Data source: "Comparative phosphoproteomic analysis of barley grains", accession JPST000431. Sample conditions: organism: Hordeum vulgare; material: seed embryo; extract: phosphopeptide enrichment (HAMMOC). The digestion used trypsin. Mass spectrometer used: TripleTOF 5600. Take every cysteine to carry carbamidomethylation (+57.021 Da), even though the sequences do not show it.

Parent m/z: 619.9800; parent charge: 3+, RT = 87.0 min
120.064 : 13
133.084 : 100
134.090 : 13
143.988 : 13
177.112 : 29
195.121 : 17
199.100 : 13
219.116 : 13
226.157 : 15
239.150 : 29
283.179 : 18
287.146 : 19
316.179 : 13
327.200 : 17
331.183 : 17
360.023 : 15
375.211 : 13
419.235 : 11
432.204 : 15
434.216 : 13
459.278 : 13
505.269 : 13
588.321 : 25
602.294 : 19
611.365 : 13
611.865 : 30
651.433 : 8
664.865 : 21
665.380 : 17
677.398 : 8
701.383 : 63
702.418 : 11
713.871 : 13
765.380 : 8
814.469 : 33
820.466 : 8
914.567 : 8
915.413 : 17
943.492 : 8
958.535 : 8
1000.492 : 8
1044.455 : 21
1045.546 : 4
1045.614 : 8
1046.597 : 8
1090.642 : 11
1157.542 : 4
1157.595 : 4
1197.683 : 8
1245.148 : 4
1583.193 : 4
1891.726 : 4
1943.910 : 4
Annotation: 120.064 [y1 +T], 432.204 [y5], 588.321 [y6 +R], 701.383 [y7 +L], 814.469 [y8 +I], 915.413 [b8], 1044.455 [b9 +E], 1157.542 [b10 +I], 713.871 [b12^2+ +LR], 434.216 [b4-98], 664.865 [b12-98^2+]
Peptide call: NS[+79.9663]LHVNLGEILRPGGTT
Chance of being right: 90%
Next best: none in contention
PTMs: phosphorylation on S2
Elemental formula: C76H129N24O28P
Theoretical neutral mass: 1856.9146 Da
Measured neutral mass: 1856.918 Da